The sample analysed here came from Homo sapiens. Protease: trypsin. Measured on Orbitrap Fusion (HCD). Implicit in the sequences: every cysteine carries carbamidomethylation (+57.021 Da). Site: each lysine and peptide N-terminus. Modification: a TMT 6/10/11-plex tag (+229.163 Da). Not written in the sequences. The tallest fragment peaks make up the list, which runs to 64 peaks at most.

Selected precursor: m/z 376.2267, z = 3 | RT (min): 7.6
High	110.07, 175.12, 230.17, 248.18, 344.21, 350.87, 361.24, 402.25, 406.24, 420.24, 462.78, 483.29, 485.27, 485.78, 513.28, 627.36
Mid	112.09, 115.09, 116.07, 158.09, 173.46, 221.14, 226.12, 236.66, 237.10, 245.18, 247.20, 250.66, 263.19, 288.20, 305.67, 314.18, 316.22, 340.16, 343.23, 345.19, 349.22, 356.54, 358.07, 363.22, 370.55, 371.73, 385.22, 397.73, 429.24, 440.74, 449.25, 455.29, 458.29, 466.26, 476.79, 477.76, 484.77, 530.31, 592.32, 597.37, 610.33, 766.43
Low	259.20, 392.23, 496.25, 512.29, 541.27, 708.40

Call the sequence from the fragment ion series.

The precursor sits at m/z 376.2267 with charge 3+, so the neutral mass is 1125.658 Da.

y-ion series, C-terminus onward, starting at 19.018 (water plus a proton):
y1 175.12: +156.10 = R
y2 288.20: +113.08 = L/I
y3 402.25: +114.05 = N
y4 530.31: +128.06 = Q
y5 627.36: +97.05 = P
From the last y ion up to MH+: 499.31 = tentatively N + R, after taking off the terminal +229.16, order unknown

b-ion series, N-terminus onward, starting at 1.007 (a proton):
b1 344.21: +343.20 = N with the terminal +229.16
b3 597.37: +253.16 = tentatively P + R, order unknown

Between the cleavages of b 344.21 and y 627.36, by the precursor mass: 156.10 = R

NRPQNLR, calculated mass 1125.657 Da, is the peptide that was matched. Caveat: nothing in these steps tells L from I.

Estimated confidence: 0.99
Annotated peaks:
175.12 → y1
288.20 → y2
402.25 → y3
530.31 → y4
627.36 → y5
314.18 → y5^2+
392.23 → y6^2+
344.21 → b1
250.66 → b2^2+
597.37 → b3
363.22 → b4^2+
420.24 → b5^2+
158.09 → y1-NH3
385.22 → y3-NH3
512.29 → y4-H2O
513.28 → y4-NH3
610.33 → y5-NH3
305.67 → y5-NH3^2+
766.43 → y6-NH3
483.29 → b2-NH3
708.40 → b4-NH3
316.22 → a1
370.55 → parent-NH3^3+
226.12 → PQ internal
340.16 → PQN internal
112.09 → Imm-R-NH3
230.17 → cleaved tag